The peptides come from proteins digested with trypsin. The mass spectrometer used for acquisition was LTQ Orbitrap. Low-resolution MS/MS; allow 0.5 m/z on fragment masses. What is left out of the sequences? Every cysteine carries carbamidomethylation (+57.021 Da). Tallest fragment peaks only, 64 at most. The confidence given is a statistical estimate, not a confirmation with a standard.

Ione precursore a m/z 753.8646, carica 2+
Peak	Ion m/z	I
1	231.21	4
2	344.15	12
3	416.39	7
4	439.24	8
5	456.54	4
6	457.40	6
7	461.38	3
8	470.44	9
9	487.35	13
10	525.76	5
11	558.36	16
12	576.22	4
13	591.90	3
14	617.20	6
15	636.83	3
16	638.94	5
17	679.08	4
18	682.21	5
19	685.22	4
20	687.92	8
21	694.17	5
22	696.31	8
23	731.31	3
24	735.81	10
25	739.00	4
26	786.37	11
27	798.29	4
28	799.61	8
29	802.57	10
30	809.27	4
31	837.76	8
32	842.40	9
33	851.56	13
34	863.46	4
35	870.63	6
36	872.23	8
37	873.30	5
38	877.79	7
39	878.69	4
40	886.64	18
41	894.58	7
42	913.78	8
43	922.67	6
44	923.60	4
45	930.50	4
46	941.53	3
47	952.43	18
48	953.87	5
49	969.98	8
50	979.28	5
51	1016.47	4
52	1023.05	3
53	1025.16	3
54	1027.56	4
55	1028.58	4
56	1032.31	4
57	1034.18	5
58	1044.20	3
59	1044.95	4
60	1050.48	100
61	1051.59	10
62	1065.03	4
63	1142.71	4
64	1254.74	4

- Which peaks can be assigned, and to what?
  y3 +QWK = 461.38, y6 +PEV = 786.37, y8 +PS[Phospho] = 1050.48, y8^2 = 525.76, y10^2 +LL = 638.94, b2 +TE = 231.21, b3 +L = 344.15, b4 +L = 457.40, y8-H3PO4 = 952.43, b4-H2O = 439.24, b9-H2O = 1028.58, y8 iso1 = 1051.59

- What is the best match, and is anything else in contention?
  #1 TELLPS[Phospho]PEVQWK (99%)

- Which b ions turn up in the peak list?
  b2, b3 and b4.